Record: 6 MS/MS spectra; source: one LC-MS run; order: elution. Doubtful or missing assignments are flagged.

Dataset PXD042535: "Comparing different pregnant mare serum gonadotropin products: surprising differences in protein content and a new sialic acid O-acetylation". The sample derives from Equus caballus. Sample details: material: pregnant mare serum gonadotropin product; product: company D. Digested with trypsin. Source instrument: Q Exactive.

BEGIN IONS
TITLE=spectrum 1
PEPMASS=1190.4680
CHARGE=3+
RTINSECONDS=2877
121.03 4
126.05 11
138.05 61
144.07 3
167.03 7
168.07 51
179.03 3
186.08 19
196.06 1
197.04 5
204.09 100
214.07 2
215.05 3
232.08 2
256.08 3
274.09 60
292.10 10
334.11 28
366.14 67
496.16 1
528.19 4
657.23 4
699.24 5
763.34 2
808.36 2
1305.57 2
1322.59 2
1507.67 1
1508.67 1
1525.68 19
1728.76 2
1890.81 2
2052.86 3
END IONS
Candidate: no peptide assigned

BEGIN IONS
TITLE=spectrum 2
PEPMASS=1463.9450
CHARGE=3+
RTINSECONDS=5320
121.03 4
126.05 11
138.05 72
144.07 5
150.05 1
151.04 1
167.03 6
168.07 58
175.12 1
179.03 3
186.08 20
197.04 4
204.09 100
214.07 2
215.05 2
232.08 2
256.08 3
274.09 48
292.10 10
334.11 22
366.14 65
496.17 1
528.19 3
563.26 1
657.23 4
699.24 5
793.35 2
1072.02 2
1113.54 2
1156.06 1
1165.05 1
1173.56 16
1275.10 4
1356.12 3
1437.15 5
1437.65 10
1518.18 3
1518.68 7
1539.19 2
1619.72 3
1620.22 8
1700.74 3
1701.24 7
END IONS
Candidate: none found

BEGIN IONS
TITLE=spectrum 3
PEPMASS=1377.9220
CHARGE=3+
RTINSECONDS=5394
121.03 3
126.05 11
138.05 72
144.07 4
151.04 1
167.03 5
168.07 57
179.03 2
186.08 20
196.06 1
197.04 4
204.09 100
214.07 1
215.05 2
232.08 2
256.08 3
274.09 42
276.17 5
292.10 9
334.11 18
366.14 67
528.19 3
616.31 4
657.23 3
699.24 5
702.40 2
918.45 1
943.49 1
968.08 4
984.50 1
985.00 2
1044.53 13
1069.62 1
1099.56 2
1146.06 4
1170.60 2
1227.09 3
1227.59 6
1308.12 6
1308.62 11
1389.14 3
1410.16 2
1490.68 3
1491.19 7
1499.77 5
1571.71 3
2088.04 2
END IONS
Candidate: KVC[+57.0215]LDC[+57.0215]PLLAPLN[+2245.7990]DTR via the M+1 peak - 90%
Intensity explained: 83%; Bonds covered: 4 of 15; Protein: Alpha-2-HS-glycoprotein (AHSG, A0A5F5Q0V8)
Fragment annotation: 138.05 is HexNAc fragment oxonium | 144.07 is HexNAc fragment oxonium | 168.07 is HexNAc-2H2O oxonium | 186.08 is HexNAc-H2O oxonium | 204.09 is HexNAc oxonium | 274.09 is NeuAc-H2O oxonium | 276.17 is y2 | 292.10 is NeuAc oxonium | 366.14 is HexHexNAc oxonium | 528.19 is Hex2HexNAc oxonium | 616.31 is b5 | 657.23 is HexHexNAcNeuAc oxonium | 1044.53 is Y1 2+ | 1099.56 is b9 | 1146.06 is Y2 2+ | 1170.60 is b10 | 1227.09 is Y3 2+ | 1227.59 is Y3 2+ isotope | 1308.12 is Y4 2+ | 1308.62 is Y4 2+ isotope | 1389.14 is Y5 2+ | 2088.04 is Y1

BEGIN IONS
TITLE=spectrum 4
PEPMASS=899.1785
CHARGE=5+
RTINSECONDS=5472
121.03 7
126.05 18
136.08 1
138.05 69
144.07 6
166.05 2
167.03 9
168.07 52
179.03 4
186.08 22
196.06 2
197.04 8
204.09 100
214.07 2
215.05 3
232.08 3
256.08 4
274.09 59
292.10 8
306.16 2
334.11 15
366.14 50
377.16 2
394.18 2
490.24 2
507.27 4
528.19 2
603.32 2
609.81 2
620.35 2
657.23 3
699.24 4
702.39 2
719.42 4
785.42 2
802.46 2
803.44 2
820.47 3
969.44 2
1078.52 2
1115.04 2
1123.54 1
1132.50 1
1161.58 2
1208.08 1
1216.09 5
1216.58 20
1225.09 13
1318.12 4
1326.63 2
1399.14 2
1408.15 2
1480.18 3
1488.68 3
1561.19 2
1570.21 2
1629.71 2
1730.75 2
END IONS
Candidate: QGAHIIVTPEDGVYGWNFSR, glycosylated (about 2246 Da of glycan, composition uncertain) - 90%
Fragment annotation: 136.08 is imm(Y) | 138.05 is HexNAc fragment oxonium | 144.07 is HexNAc fragment oxonium | 168.07 is HexNAc-2H2O oxonium | 186.08 is HexNAc-H2O oxonium | 204.09 is HexNAc oxonium | 274.09 is NeuAc-H2O oxonium | 292.10 is NeuAc oxonium | 366.14 is HexHexNAc oxonium | 377.16 is b4-NH3 | 394.18 is b4 | 490.24 is b5-NH3 | 507.27 is b5 | 528.19 is Hex2HexNAc oxonium | 603.32 is b6-NH3 | 609.81 is b12 2+ | 620.35 is b6 | 657.23 is HexHexNAcNeuAc oxonium | 702.39 is b7-NH3 | 719.42 is b7 | 802.46 is b8-H2O | 803.44 is b8-NH3 | 820.47 is b8 | 1123.54 is Y0 2+ | 1161.58 is b11 | 1225.09 is Y1 2+ | 1326.63 is Y2 2+ | 1488.68 is Y4 2+

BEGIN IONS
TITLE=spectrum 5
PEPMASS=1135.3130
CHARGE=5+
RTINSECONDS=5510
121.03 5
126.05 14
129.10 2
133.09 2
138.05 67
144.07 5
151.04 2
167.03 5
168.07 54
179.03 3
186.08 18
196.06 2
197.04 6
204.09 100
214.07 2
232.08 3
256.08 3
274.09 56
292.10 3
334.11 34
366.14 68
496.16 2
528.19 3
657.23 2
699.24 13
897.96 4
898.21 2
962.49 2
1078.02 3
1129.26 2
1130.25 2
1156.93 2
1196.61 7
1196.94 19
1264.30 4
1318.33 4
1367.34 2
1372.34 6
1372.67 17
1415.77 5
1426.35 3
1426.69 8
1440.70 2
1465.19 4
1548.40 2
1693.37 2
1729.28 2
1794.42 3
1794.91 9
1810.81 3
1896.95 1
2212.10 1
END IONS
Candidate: unknown

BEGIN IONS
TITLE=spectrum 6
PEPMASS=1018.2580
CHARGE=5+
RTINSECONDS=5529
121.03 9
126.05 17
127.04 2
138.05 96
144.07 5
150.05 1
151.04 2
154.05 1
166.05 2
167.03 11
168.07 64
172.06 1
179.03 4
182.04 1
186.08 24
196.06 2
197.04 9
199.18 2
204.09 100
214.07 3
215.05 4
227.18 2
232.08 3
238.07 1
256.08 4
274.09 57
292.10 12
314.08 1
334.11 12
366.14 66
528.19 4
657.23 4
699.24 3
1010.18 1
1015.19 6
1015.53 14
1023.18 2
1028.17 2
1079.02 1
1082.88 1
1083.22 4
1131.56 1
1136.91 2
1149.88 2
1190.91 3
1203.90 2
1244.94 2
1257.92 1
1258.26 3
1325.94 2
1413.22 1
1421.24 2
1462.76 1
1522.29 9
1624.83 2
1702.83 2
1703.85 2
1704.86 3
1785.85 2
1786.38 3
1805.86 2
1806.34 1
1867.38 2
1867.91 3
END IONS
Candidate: no reliable match